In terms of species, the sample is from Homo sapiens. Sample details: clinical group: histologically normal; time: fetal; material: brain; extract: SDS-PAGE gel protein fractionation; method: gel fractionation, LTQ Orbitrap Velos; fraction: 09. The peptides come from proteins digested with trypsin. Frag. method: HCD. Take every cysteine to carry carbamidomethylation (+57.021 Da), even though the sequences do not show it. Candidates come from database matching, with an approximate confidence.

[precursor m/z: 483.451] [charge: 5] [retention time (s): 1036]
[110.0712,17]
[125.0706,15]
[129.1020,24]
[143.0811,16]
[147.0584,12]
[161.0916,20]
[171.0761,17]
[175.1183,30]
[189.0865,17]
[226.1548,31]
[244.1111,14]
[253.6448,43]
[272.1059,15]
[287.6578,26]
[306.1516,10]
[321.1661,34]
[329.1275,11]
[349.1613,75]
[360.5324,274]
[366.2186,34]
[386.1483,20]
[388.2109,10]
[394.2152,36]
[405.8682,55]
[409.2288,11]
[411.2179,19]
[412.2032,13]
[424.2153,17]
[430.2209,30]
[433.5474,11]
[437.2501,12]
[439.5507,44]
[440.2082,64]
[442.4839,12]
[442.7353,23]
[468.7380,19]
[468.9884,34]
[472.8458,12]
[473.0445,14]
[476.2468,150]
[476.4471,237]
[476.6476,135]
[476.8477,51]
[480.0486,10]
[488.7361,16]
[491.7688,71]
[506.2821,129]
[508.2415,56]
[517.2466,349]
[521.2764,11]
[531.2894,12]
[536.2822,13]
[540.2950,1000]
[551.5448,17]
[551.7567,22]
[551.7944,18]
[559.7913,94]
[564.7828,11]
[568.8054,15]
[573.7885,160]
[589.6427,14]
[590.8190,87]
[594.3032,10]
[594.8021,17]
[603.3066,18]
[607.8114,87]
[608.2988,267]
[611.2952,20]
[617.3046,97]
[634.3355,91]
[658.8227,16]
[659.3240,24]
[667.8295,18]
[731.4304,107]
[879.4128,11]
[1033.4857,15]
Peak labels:
mz,ion
110.0712,imm H
147.0584,a1
161.0916,int(ST-CO)
171.0761,int(ST-H2O)
175.1183,y1
189.0865,int(ST)
226.1548,int(PK)
244.1111,a2
253.6448,y4++
272.1059,b2
306.1516,b6++
329.1275,b3
349.1613,int(PGGH)
360.5324,y10+++
366.2186,y6++
386.1483,b4
394.2152,y11+++
409.2288,y3
437.2501,int(PGGPK)
440.2082,b10++
480.0486,parent-NH3^5
488.7361,b11++
491.7688,y9++
506.2821,y4
508.2415,b12-H2O++
517.2466,b12++
531.2894,y16+++
540.2950,y10++
564.7828,b13-H2O++
573.7885,b13++
590.8190,y11++
608.2988,b14-H2O++
611.2952,b6
617.3046,b14++
634.3355,y12++
658.8227,b15-H2O++
659.3240,b15-H2O++ isotope
667.8295,b15++
731.4304,y6
879.4128,b10
1033.4857,b12
Peptide call: [Carbamyl]-MPGGPKPGGGPGLSTPGGHPKPPHR
How sure: confident, 99%
Other possibilities: n/a
Theoretical neutral mass: 2412.2233 Da | Intensity explained: 71% | Protein: Splicing factor, proline- and glutamine-rich (SFPQ, P23246) | Protein positions: 212-236 | Species: Homo sapiens | Neutral mass: 2412.219 Da | Order not shown by the fragments: M1-P2, P5-K6, P7-G9, G17-H19, P20-K21, P23-H24